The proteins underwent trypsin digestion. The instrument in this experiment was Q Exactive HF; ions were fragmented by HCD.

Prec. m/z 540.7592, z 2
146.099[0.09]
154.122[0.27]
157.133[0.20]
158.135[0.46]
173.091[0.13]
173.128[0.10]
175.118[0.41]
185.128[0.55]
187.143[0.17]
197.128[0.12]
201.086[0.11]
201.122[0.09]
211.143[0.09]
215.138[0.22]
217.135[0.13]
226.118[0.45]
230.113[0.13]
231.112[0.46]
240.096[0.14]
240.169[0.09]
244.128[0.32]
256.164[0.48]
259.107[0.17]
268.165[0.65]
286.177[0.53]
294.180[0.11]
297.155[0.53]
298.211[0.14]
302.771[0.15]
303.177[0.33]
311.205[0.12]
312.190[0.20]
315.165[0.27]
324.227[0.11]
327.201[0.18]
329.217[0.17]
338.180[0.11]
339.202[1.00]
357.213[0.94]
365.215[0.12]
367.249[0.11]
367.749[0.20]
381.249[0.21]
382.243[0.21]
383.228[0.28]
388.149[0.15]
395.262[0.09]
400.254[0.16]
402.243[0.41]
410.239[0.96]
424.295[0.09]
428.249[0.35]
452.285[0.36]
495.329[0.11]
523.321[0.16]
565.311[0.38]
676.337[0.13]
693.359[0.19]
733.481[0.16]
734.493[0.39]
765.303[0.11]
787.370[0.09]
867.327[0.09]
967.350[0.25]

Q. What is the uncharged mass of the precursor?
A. The calculation (m/z − 1.00728) × 2 returns 1079.504 Da.

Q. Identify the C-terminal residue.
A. Arginine, i.e. R.

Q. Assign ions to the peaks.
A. 231.112 (a2) | 402.243 (y3) | 175.118 (y1) | 565.311 (y4) | 303.177 (y2) | 693.359 (y5) | 259.107 (b2) | 388.149 (b3) | 676.337 (y5-NH3)

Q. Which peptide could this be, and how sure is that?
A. [Gln->pyro-Glu]-QFEQYVQR (near certain)